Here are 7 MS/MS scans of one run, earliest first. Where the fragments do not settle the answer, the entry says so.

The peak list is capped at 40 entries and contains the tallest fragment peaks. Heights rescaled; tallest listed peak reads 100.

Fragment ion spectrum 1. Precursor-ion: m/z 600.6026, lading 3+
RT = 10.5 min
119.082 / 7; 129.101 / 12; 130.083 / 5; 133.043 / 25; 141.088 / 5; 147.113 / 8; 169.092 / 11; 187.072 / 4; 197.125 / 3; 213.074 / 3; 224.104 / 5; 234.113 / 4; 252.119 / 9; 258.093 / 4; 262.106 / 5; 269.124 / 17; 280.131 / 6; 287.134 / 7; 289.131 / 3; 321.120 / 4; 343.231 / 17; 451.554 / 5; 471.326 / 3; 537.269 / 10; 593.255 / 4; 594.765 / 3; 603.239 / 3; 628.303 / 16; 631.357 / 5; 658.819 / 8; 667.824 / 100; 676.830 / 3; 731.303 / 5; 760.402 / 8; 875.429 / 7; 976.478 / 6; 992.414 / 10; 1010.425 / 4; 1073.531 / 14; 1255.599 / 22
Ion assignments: nothing assigned
Top candidate: not identified

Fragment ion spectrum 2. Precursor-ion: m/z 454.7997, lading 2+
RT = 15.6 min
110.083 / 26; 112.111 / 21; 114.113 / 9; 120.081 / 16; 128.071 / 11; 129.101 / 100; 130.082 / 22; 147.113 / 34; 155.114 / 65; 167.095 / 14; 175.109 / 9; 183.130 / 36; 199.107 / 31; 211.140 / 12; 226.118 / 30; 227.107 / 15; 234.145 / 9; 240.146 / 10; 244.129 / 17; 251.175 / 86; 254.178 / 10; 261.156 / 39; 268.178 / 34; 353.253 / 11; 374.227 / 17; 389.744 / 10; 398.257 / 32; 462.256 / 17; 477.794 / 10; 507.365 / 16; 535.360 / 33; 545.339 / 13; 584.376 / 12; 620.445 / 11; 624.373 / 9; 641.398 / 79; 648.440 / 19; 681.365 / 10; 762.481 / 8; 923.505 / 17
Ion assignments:
147.113	y1
261.156	y2
584.376	y5
641.398	y6
535.360	b5
648.440	b6
762.481	b7
129.101	y1-H2O
244.129	y2-NH3
624.373	y6-NH3
251.175	b2-NH3
112.111	a1
507.365	a5
620.445	a6
Top candidate: (+26)-LKGPLLNK (0.85)
Calculated monoisotopic mass: 907.5855 Da | Precursor error: -0.7 ppm | Intensity explained: 49%

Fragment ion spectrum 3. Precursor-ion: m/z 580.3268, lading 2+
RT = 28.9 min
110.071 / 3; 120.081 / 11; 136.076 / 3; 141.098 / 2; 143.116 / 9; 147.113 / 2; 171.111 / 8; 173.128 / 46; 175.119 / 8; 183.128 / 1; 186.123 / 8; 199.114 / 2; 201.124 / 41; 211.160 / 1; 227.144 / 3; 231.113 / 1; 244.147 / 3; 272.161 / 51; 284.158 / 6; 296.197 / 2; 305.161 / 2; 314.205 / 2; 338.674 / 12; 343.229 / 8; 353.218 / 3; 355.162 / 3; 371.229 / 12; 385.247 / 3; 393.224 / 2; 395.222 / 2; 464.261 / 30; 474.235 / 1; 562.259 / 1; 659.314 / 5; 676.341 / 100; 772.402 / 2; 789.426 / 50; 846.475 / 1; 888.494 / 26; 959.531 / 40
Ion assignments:
175.119	y1
393.224	y3
464.261	y4
676.341	y6
338.674	y6²⁺
789.426	y7
888.494	y8
959.531	y9
201.124	b2
272.161	b3
371.229	b4
305.161	y2-NH3
562.259	y5-NH3
659.314	y6-NH3
772.402	y7-NH3
353.218	b4-H2O
173.128	a2
355.162	int(PDAA)
120.081	immonium F
Top candidate: SLAVLPDAAFR (0.99)
Chemical formula: C53H86N14O15 | Calculated monoisotopic mass: 1158.6397 Da | Precursor error: -0.6 ppm | Intensity explained: 86% | Peptide ends: one end was not made by the enzyme

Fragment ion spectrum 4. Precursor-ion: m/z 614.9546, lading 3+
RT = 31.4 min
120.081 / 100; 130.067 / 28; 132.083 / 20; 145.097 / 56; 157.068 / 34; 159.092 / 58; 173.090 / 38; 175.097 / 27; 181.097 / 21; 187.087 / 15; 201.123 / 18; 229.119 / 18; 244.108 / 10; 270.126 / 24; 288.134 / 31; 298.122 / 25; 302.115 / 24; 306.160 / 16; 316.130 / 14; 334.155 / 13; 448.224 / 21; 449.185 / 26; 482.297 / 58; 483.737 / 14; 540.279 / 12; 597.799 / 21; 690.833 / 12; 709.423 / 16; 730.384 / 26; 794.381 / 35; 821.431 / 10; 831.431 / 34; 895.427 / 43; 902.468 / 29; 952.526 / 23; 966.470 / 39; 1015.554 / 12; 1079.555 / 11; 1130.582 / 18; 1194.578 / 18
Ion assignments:
794.381	y6
895.427	y7
448.224	y7²⁺
966.470	y8
483.737	y8²⁺
1079.555	y9
540.279	y9²⁺
1194.578	y10
597.799	y10²⁺
690.833	y11²⁺
316.130	b2
730.384	y6-CH4SO
831.431	y7-CH4SO
902.468	y8-CH4SO
1015.554	y9-CH4SO
1130.582	y10-CH4SO
298.122	b2-H2O
288.134	a2
201.123	int(DL-CO)
229.119	int(DL)
302.115	int(WD)
306.160	int(WF-CO)
334.155	int(WF)
449.185	int(FWD)
120.081	immonium F
159.092	immonium W
Top candidate: EWFWDLATGTM(ox)K(cam)ER (0.60); or EWFWDLATGTM(ox)KE(cam)R (0.15)
Too few site-determining ions to place the modification firmly.

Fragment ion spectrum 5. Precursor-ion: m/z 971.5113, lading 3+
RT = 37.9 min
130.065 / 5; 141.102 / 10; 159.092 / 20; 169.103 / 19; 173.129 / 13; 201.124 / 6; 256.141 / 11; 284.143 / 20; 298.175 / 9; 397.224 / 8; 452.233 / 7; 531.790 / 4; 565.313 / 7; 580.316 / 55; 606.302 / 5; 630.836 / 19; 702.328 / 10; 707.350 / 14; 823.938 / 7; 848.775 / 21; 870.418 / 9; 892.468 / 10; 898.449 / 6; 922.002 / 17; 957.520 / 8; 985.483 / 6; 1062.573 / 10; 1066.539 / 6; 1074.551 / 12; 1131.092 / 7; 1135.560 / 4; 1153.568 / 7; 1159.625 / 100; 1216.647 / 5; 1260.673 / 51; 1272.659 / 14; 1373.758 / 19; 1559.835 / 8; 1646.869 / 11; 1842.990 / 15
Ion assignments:
606.302	y5
707.350	y6
892.468	y7
1062.573	y9
531.790	y9²⁺
1159.625	y10
580.316	y10²⁺
1260.673	y11
630.836	y11²⁺
1373.758	y12
1559.835	y13
1646.869	y14
823.938	y14²⁺
1842.990	y16
922.002	y16²⁺
957.520	y17²⁺
1074.551	y19²⁺
1131.092	y20²⁺
1272.659	y22²⁺
201.124	b2
298.175	b3
173.129	a2
397.224	int(PWL)
565.313	int(PAPWL)
702.328	int(PWLSM(ox)A)
159.092	immonium W
Top candidate: SLPAPWLSM(ox)APVSWITPGLK(cam)TTAVC(cam)R (0.90)
Chemical formula: C132H210N34O36S2 | Calculated monoisotopic mass: 2911.5088 Da | Precursor error: +1.1 ppm | Intensity explained: 77%

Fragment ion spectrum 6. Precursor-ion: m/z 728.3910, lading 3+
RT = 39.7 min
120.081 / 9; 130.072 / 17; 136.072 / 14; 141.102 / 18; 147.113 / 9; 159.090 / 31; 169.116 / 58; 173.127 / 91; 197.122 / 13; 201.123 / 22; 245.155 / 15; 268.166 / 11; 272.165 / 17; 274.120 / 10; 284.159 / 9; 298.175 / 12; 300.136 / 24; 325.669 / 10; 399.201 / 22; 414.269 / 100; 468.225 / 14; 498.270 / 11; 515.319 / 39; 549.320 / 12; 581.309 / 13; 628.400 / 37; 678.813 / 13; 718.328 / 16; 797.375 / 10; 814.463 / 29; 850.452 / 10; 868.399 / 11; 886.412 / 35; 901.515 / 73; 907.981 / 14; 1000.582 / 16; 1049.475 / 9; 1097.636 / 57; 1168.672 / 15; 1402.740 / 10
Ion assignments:
147.113	y1
414.269	y4
515.319	y5
628.400	y6
901.515	y8
1000.582	y9
1097.636	y10
549.320	y10²⁺
1168.672	y11
1402.740	y13
907.981	y16²⁺
201.123	b2
298.175	b3
850.452	b8-H2O
173.127	a2
268.166	int(APV)
274.120	int(SW)
284.159	int(PVS)
300.136	int(PW(ox))
468.225	int(PAPW(ox))
498.270	int(WITP)
581.309	int(PAPW(ox)L)
718.328	int(PW(ox)LSM(ox)A)
159.090	immonium W
Top candidate: SLPAPW(ox)LSM(ox)APVSWITPGLK (0.70)

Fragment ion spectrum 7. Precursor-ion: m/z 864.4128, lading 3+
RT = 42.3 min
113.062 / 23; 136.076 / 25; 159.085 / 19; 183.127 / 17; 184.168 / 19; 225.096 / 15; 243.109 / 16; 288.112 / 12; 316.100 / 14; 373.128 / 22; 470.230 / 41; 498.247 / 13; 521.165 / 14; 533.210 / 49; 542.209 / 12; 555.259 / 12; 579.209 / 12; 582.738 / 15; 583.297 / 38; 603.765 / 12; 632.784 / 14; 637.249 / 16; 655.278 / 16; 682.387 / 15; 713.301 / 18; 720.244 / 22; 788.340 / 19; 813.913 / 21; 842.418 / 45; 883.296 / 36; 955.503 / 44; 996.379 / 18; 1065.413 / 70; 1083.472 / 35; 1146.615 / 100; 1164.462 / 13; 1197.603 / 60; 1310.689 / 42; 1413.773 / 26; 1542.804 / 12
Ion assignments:
470.230	y3
682.387	y5
842.418	y6
955.503	y7
1197.603	y9
1310.689	y10
883.296	b7
996.379	b8
1164.462	b10-H2O
243.109	int(NQ)
136.076	immonium Y
Top candidate: M(ox)PC(cam)AEDYLSVVLNQLC(cam)VLH(cam)EK (0.30); or M(ox)PC(cam)AEDYLSVVLNQLC(cam)VLHE(cam)K (0.05)
Too few site-determining ions to place the modification firmly.

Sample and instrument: Source species: Homo sapiens. The study tests whether human amniotic fluid glycoproteins bind the macrophage galactose-type C-type lectin (MGL, CLEC10A), a possible immunoregulatory route during pregnancy. Amniotic fluid proteins were isolated by MGL pull-down and by the GalNAc-binding lectins WFL and VVL, and identified by LC-MS/MS. MGL-isolated proteins were also separated by gel into fractions. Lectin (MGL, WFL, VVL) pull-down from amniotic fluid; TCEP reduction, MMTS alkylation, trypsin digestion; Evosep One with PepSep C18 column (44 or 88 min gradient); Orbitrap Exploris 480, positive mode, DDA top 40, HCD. The sample: material: amniotic fluid. Enzyme: trypsin. Spectrometer: Orbitrap Exploris 480.